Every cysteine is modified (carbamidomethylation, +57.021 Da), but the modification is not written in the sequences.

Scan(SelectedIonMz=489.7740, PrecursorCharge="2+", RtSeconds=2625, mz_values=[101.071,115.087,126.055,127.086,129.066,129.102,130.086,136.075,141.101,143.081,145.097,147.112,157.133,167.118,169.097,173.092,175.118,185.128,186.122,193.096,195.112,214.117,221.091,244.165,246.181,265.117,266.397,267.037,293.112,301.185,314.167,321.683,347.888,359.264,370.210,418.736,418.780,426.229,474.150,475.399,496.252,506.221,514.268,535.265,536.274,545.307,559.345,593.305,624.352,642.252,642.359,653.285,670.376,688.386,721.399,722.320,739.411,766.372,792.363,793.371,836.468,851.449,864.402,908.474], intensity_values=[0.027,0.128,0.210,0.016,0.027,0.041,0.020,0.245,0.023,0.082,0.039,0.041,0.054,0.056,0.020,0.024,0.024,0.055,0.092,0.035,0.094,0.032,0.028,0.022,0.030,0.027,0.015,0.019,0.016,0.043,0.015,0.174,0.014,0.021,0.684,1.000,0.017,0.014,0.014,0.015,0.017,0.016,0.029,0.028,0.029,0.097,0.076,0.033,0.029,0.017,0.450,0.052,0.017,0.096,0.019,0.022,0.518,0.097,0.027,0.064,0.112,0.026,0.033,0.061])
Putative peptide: AAPPPPFGPK [99%]
Elemental formula: C48H71N11O11 | Mass error: -0.0 ppm | Share of listed intensity explained: 66% | Backbone bonds with an ion: 7 of 9 | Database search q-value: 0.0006 | Species: Marchantia polymorpha | Observed mass: 977.533 Da
Peaks accounted for:
418.736,y8²⁺
370.210,y7²⁺
739.411,y7
642.359,y6
321.683,y6²⁺
115.087,a2
836.468,y8
545.307,y5
195.112,int. PP
143.081,b2
167.118,int. PP-CO
301.185,y3
129.102,y1-H2O
147.112,y1
593.305,int. PPPPFG
141.101,int. AP-CO
244.165,y2
130.086,y1-NH3
169.097,int. AP
496.252,int. PPPFG

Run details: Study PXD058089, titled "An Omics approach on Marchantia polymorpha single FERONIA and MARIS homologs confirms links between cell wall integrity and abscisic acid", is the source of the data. The sample was sourced from Marchantia polymorpha. Digestion of the proteins employed trypsin. Fragmentation by HCD; spectra measured on Q Exactive Plus.